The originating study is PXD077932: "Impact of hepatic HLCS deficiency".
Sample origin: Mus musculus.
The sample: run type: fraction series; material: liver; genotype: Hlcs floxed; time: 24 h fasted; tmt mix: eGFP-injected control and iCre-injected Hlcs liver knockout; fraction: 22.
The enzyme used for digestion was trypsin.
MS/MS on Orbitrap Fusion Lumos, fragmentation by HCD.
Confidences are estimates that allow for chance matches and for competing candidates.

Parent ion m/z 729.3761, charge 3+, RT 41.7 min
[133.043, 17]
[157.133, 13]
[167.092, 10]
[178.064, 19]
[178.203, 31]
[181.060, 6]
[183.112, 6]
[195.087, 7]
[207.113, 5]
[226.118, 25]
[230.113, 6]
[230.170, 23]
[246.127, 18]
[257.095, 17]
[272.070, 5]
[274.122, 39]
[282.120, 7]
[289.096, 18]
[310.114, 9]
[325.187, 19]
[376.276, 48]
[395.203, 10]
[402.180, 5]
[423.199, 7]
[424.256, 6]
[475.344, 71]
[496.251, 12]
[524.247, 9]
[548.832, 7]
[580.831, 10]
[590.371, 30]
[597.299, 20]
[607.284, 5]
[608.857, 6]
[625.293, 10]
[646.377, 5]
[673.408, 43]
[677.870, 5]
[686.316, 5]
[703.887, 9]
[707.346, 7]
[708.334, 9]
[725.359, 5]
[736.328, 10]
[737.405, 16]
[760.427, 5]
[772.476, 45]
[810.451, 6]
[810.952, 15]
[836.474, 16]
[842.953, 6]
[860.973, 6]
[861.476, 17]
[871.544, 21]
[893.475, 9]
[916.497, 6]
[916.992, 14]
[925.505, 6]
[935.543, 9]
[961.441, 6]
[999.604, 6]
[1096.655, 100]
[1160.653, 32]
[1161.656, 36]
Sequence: LC[+57.0215]QTTIDGHPQVVM[+15.9949]DVK[+229.1629], almost certain
PTMs: carbamidomethylation on C2, oxidation on M14 and a TMT 6/10/11-plex tag on K17 | Elemental formula: C90[13C]4H157N24[15N]O30S2 | Theoretical neutral mass: 2185.1074 Da | Error: -0.4 ppm | Share of listed intensity explained: 63% | Backbone bonds with an ion: 10 of 16 | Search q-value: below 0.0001 | Observed mass: 2185.106 Da
Annotation: 133.043 imm(C(cam)), 230.170 whole tag, 246.127 a2, 274.122 b2, 310.114 int. DGH, 325.187 int. PQV, 376.276 y1, 402.180 b3, 423.199 int. IDGH, 424.256 int. PQVV, 475.344 y2, 548.832 y8-CH4SO^2, 580.831 y8^2, 590.371 y3, 673.408 y4-CH4SO, 677.870 y10^2, 686.316 int. PQVVM[+15.9949]D, 725.359 b13^2, 737.405 y4, 772.476 y5-CH4SO, 836.474 y5, 871.544 y6-CH4SO, 935.543 y6, 999.604 y7-CH4SO, 1096.655 y8-CH4SO, 1160.653 y8, 1161.656 y8+i